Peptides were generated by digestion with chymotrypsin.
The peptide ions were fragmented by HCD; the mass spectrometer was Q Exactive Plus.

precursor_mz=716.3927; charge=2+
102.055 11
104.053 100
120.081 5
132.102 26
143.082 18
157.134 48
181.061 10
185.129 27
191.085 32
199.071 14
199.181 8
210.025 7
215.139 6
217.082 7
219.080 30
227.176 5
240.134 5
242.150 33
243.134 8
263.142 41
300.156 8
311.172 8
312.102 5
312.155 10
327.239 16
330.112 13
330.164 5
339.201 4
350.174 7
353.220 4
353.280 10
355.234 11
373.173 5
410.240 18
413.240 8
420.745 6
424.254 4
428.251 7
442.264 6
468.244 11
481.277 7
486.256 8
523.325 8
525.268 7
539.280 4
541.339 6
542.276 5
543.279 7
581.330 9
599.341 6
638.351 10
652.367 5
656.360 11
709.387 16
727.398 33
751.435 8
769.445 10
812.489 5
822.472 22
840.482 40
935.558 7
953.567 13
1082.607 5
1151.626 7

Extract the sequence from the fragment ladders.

Taking the precursor at m/z 716.3927 with its charge of 2+, we get a neutral mass of 1430.771 Da.

With water plus a proton (19.018) as the starting point, the y ladder from the C-terminus reads:
y1 132.102: +113.084 = L/I
y2 263.142: +131.040 = M
y3 350.174: +87.032 = S
Whole peptide (MH+) minus the last y ion: 1081.60 = a gap (residues unknown)

b ions read from the N-terminal end; the starting point is a proton (1.007):
b2 185.129: +184.122 = a mass that would fit A + L/I
b3 242.150: +57.021 = G
b4 355.234: +113.084 = L/I
b5 442.264: +87.030 = S
b6 541.339: +99.075 = V
b8 727.398: +186.059 = a mass that would fit A + D, or E + G
b9 840.482: +113.084 = L/I
b10 953.567: +113.085 = L/I
b11 1082.607: +129.040 = E
Subtracting water and the last b ion from MH+: 331.16 = a gap (residues unknown)

What the steps support is [184.122 Da]GLSV[186.059 Da]LLESML; they leave the rest open. L stands for leucine or isoleucine, which have the same mass.

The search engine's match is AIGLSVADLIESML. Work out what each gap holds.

184.122 Da is AI, whose residues add up to 184.121.
186.059 Da is AD, whose residues add up to 186.064.
The whole peptide comes to 1430.769 Da, against 1430.771 measured.

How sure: high
Matched peaks: [(102.055, "imm. E"), (104.053, "imm. M"), (132.102, "y1"), (157.134, "a2"), (185.129, "b2"), (191.085, "int(SM-28)"), (199.071, "int(ES-18)"), (199.181, "int(LI-28)"), (215.139, "int(IE-28)"), (217.082, "int(ES)"), (219.080, "int(SM)"), (227.176, "int(LI)"), (242.150, "b3"), (243.134, "int(IE)"), (263.142, "y2"), (300.156, "int(ADL)"), (312.155, "int(IES-18)"), (327.239, "a4"), (330.164, "int(IES)"), (350.174, "y3"), (355.234, "b4"), (373.173, "int(SVAD)"), (413.240, "int(ADLI)"), (424.254, "b5-18"), (442.264, "b5"), (523.325, "b6-18"), (541.339, "b6"), (709.387, "b8-18"), (727.398, "b8"), (812.489, "a9"), (822.472, "b9-18"), (840.482, "b9"), (935.558, "b10-18"), (953.567, "b10"), (1082.607, "b11"), (1151.626, "b12-18")]